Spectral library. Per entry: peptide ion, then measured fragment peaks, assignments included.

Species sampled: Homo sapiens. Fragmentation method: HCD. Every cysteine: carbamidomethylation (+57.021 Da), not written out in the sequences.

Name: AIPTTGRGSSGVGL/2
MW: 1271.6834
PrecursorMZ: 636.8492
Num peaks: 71
110.072 5
120.081 2
129.102 10 int. GV-CO
132.102 11 y1
136.075 4
143.118 9
157.097 1 int. GV
157.133 42 a2
171.113 10 y2-H2O
181.097 1 int. PT-H2O
183.149 1
185.128 11 b2
189.123 31 y2
199.107 11 int. PT
199.181 2
229.119 1
230.114 2
242.150 2
248.123 2
254.161 2
277.086 3
277.118 3
282.145 2
288.192 2 y3
376.153 2
391.171 2
392.177 6
401.196 10
408.181 3
432.719 2
436.732 18 y10-H2O^2
441.724 2
450.731 18
461.229 2
465.244 5
470.232 4
479.241 11
488.245 2
505.260 3
514.272 1
521.787 2
526.776 7
535.782 12 y12-H2O^2
544.788 100 y12^2
573.812 1
576.355 2
601.312 2
609.383 6
657.330 3
702.359 2
744.366 1
789.417 7 y9
801.381 17
803.396 2
858.409 2
872.461 8 y10-H2O
890.470 24 y10
900.453 29
957.475 10
973.502 2 y11-H2O
974.500 2 y11-H2O+i
975.489 2
985.502 2 b11
986.491 1
991.518 17 y11
993.500 2
1001.497 5
1070.557 3 y12-H2O
1071.546 2 y12-NH3
1084.571 4 b12
1088.568 60 y12
Probability correct: 0.99